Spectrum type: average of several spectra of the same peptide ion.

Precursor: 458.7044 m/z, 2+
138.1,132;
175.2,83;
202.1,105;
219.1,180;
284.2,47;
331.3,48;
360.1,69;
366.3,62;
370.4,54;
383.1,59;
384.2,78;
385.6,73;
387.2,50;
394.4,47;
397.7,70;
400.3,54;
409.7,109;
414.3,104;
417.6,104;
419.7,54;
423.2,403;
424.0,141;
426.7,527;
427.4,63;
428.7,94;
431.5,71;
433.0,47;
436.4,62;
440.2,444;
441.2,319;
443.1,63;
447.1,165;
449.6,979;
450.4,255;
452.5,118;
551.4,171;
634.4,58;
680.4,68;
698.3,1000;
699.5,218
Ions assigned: 175.2 y1 +R, 423.2 y3 +TM[+15.9949], 551.4 y4 +Q, 698.3 y5 +F, 219.1 b2 +AM[+15.9949], 366.3 b3 +F, 680.4 y5-H2O, 414.3 y6-H2O++, 202.1 b2-NH3, 449.6 parent-H2O++
Call: AM[+15.9949]FQTM[+15.9949]R [98%]
PTMs: oxidation on M2 and oxidation on M6
Calculated monoisotopic mass: 915.3943 Da
Matched intensity: 46%
Cleavages seen: 4 of 6
Source protein: Uncharacterized protein P23A10.17 (SPBP23A10.17, G2TRQ4)

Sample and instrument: The sample was obtained from Schizosaccharomyces pombe. The peptide ions were fragmented by CID. Fragments were measured at unit resolution, so match them within 0.5 m/z.